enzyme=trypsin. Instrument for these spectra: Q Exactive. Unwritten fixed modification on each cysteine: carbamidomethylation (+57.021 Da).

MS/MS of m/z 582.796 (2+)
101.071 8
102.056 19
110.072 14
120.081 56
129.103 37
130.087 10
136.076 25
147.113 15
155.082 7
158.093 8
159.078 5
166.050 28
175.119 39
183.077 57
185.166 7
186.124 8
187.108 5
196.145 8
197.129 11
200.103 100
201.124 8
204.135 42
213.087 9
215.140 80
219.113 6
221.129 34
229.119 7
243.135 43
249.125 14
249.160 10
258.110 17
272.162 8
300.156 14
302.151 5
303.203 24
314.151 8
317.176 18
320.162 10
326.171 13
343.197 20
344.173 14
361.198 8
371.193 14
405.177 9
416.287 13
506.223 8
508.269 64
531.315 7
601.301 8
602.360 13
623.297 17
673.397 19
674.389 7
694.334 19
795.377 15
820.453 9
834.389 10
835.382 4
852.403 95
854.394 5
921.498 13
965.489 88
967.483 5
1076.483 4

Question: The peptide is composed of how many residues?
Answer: It contains 10 residues.

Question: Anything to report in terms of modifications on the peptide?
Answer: No modification to report.

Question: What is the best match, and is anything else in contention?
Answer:
* AQLGTADFWR, probability 99%

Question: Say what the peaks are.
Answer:
175.119: y1
361.198: y2
508.269: y3
623.297: y4
694.334: y5
795.377: y6
852.403: y7
965.489: y8
200.103: b2
158.093: y1-NH3
344.173: y2-NH3
834.389: y7-H2O
835.382: y7-NH3
183.077: b2-NH3
159.078: int. GT
272.162: int. LGT
343.197: int. LGTA
101.071: Q immonium
120.081: F immonium

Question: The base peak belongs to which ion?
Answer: Identity of m/z 200.103: b2 - the first 2 residues (AQ), charge 1+.